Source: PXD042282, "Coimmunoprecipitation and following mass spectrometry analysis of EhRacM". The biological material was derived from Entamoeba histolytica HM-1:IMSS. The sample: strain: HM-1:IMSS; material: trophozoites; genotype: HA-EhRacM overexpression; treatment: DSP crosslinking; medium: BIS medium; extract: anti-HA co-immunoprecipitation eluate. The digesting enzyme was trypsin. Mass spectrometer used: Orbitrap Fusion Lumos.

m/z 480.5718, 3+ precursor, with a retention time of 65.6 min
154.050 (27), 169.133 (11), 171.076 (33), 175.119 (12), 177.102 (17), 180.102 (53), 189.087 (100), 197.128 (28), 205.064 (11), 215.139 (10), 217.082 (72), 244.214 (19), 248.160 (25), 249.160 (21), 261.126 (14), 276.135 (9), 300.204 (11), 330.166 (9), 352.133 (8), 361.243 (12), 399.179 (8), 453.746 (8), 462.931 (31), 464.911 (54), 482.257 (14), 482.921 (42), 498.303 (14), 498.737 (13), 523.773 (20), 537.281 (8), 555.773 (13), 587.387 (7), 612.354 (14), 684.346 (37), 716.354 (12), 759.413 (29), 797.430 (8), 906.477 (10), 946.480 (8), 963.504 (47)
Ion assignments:
y2+ +TK: 248.160
y3+ +L: 361.243
y4+ +H: 498.303
y5+ +N: 612.354
y6+ +F: 759.413
y7+ +F: 906.477
y7++: 453.746
y8+ +G: 963.504
y8++: 482.257
y9++ +M(+15.99): 555.773
b2+ +SE: 217.082
b3+ +L: 330.166
y8-NH3+: 946.480
y9-CH4SO++: 523.773
a2+: 189.087
int LT-H2O: 197.128
int M(+15.99)G: 205.064
int LT: 215.139
int LM(+15.99): 261.126
int M(+15.99)GF: 352.133
int FNH: 399.179
Candidate peptides:
1. SELM(+15.99)GFFNHLTK - 0.99
Chemical formula: C65H98N16O19S; Monoisotopic mass: 1438.6915 Da; Error: +1.4 ppm; Bonds covered: 9 of 11; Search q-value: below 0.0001; Source protein: Uncharacterized protein (EHI_014250, C4LXR2); Taxon: Entamoeba histolytica; Neutral mass: 1438.694 Da; Residues whose order the peaks leave open: S1-E2, T11-K12